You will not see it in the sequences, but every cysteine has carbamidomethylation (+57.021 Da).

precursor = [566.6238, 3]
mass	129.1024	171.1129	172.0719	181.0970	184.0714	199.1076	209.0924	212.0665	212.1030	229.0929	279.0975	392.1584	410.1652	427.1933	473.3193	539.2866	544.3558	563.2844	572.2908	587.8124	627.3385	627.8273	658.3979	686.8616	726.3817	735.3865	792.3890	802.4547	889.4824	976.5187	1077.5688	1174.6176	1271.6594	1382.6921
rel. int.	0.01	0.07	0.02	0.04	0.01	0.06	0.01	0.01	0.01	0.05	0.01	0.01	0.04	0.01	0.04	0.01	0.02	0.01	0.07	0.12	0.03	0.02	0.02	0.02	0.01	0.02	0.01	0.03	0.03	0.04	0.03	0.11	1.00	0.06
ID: GGNPTPPTSSGSNAGLRK
Confidence in the match: firm
Theoretical neutral mass: 1696.8493 Da
Precursor mass error: +0.2 ppm
Cleavages seen: 11 of 17
Organism: Sordaria macrospora
Residues the ladder does not order: G1-N3, G11-S12, G15-K18
Fragment matches:
- y1-H2O, 129.1024
- int. GL, 171.1129
- int. GN, 172.0719
- int. PT-H2O, 181.0970
- int. PT, 199.1076
- b3-NH3, 212.0665
- int. NP, 212.1030
- b3, 229.0929
- b5-NH3, 410.1652
- b5, 427.1933
- y4, 473.3193
- y11(2+), 539.2866
- y5, 544.3558
- y12(2+), 587.8124
- y13-H2O(2+), 627.3385
- y13-NH3(2+), 627.8273
- y6, 658.3979
- y14(2+), 686.8616
- y15-H2O(2+), 726.3817
- y15(2+), 735.3865
- y8, 802.4547
- y9, 889.4824
- y10, 976.5187
- y11, 1077.5688
- y12, 1174.6176
- y13, 1271.6594

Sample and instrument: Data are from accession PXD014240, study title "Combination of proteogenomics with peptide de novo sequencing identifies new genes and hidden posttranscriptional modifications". Sample origin: Sordaria macrospora. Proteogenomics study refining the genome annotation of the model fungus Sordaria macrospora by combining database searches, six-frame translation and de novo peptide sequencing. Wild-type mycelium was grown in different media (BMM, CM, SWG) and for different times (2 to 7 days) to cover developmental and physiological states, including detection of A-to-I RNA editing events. The sample: strain: R19027 (wild type); genotype: wild type; genome: PRJNA391581; material: mycelium; time: 7 days; medium: BMM liquid medium; method: trypsin digestion, pH 8. Protein cleavage by trypsin.